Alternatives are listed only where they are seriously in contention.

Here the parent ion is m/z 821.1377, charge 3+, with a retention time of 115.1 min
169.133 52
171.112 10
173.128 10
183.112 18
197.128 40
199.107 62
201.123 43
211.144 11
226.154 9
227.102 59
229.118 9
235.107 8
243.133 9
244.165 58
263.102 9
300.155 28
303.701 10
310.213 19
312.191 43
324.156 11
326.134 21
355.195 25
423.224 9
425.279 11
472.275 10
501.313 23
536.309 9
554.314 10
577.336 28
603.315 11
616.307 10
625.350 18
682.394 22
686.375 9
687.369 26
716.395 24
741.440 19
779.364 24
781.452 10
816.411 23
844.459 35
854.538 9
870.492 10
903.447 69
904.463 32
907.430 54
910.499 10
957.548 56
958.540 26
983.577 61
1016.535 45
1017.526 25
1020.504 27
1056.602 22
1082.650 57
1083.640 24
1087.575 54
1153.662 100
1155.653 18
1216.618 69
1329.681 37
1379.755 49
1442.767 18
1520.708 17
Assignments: 244.17 is y(2) +PK, 472.28 is y(4) +VE, 603.32 is y(5) +M, 716.40 is y(6) +L, 844.46 is y(7) +Q, 957.55 is y(8) +I, 1056.60 is y(9) +V, 1153.66 is y(10) +P, 577.34 is y(10)++, 1379.76 is y(12) +PE, 741.44 is b(7), 854.54 is b(8) +I, 983.58 is b(9) +E, 1082.65 is b(10) +V, 226.15 is y(2)-H2O, 355.20 is y(3)-H2O, 183.11 is b(2)-NH3, 310.21 is int PVI, 324.16 is int PEP, 423.22 is int VPEP, 536.31 is int PEPVI, 682.39 is int PVIQLM
Suggested sequence: AKVILESIEVPEPVIQLMVEPK, confident
Chemical formula: C113H193N25O33S
Monoisotopic mass: 2460.3913 Da
Precursor error: -0.0 ppm
Matched intensity: 37%
Taxon: Streptococcus mutans
Stretches of unproven order: A1-S7, P11-E12, V19-E20, P21-K22
Another precursor seems to contribute: TPLLEALSEADNVLR/2 at m/z 820.95, with 199.11 is b(2), 312.19 is b(3), 501.31 is y(4), 554.31 is b(5), 625.35 is b(6), 903.45 is y(8), 1016.54 is y(9), 1087.58 is y(10), 1216.62 is y(11)

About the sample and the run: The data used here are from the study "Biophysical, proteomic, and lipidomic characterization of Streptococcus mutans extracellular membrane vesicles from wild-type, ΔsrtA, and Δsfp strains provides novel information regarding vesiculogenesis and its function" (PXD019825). The sample originates from Streptococcus mutans serotype C. Sample details: material: cytoplasmic membrane; medium: Terleckyj defined medium; genotype: sfp deletion. The protease here was trypsin. For these measurements the instrument was Q Exactive HF.